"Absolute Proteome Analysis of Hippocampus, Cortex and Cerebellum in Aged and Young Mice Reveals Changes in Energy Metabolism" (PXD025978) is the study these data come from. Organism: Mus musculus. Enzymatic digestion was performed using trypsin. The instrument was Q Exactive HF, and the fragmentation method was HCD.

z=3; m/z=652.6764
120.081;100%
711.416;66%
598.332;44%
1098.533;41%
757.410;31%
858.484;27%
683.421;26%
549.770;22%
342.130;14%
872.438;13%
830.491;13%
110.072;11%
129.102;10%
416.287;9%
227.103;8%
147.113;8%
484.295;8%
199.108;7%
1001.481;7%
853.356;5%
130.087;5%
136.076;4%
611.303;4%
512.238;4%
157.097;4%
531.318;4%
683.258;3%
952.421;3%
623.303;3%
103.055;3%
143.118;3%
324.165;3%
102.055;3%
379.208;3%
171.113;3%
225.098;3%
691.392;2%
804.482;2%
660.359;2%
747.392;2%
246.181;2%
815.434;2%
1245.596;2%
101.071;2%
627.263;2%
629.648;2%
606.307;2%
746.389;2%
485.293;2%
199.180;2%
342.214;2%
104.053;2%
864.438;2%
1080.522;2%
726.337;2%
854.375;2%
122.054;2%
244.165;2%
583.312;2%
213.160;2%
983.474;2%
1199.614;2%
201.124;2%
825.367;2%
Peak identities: y1 +K 147.113 | y2 +V 246.181 | y4 +GL 416.287 | y5 +D 531.318 | y6 +E 660.359 | y7 +P 757.410 | y7 2+ 379.208 | y8 +D 872.438 | y9 +E 1001.481 | y10 +P 1098.533 | y10 2+ 549.770 | y11 +F 1245.596 | y11 2+ 623.303 | b5 598.332 | b6 +I 711.416 | b7 +F 858.484 | b10 +PED 1199.614 | y1-H2O 129.102 | y1-NH3 130.087 | y9-H2O 983.474 | y10-H2O 1080.522 | a6 683.421 | a7 830.491 | int(GL-CO) 143.118 | int(GL) 171.113 | int(PE-CO) 199.108 | int(LV) 213.160 | int(PE) 227.103 | int(PED) 342.130 | int(PEDGL) 512.238 | int(PEDGLV) 611.303 | int(PEDPED) 683.258 | immonium E 102.055 | immonium F 120.081
Leading candidate: RLVDNIFPEDPEDGLVK, near certain
Modified residues: none; Chemical formula: C87H138N22O29; Error: +3.8 ppm; Intensity explained: 86%; Bond coverage: 11 of 16; From protein: Protein EFR3 homolog B (Efr3b, Q6ZQ18); Protein positions: 17-33; Protein's organism: Mus musculus